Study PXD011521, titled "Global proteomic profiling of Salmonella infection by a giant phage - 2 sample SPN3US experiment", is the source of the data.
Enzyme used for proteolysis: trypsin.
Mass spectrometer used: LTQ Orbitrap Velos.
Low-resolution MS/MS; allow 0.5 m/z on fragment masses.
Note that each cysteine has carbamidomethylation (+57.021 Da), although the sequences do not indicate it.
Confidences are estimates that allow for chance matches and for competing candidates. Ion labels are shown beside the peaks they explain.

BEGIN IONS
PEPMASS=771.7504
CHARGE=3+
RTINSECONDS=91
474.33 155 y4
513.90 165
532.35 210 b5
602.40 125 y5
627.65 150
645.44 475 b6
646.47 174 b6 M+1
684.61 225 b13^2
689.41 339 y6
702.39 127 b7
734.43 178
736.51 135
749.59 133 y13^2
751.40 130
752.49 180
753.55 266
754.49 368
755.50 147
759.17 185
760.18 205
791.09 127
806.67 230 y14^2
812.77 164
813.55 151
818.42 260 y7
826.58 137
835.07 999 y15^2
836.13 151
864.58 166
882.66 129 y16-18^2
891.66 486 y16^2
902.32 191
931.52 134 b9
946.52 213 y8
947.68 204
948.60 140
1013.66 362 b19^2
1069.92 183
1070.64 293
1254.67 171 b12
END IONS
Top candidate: AAYLLLGNDPLLLQESQDAIR (confidence 99%)
PTMs: none | Chemical formula: C103H169N27O33 | Precursor mass error: -3.6 ppm | Residues whose order the peaks leave open: A1-L5, P10-L12, D18-A19, I20-R21